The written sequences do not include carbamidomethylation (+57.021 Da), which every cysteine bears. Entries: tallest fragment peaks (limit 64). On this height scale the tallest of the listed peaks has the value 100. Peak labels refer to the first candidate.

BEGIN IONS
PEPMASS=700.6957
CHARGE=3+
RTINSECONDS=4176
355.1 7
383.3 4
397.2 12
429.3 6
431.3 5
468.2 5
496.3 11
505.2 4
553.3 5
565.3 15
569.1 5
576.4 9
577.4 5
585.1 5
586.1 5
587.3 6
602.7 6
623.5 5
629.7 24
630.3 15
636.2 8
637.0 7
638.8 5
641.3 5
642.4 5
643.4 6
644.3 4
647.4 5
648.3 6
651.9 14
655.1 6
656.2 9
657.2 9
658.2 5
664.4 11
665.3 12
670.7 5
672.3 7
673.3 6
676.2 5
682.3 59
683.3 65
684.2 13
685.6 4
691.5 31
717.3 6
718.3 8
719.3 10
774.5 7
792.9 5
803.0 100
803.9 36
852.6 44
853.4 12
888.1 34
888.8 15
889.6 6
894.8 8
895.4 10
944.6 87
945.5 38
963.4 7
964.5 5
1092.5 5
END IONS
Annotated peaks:
b4	397.2
b5	496.3
b6	553.3
y18+++	630.3
y12++	643.4
y14++	774.5
y15++	803.0
y16++	852.6
y17++	888.1
y18++	944.6
What it could be:
#1 VILAVGDFMNIQAHACVGGK (0.90)
Elemental formula: C92H150N26O26S2
Precursor mass error: -0.2 ppm
Cleavages seen: 6 of 19
Species: Chlamydomonas reinhardtii
Precursor neutral mass: 2099.065 Da
Residues the ladder does not order: V1-I2, D7-F8, M9-K20

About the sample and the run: Species sampled: Chlamydomonas reinhardtii. Recorded for this sample: run type: fraction series; material: whole cells; fraction: 50. The proteins underwent trypsin digestion. Fragmented by CID. Fragment masses are of low resolution, good to about 0.5 m/z.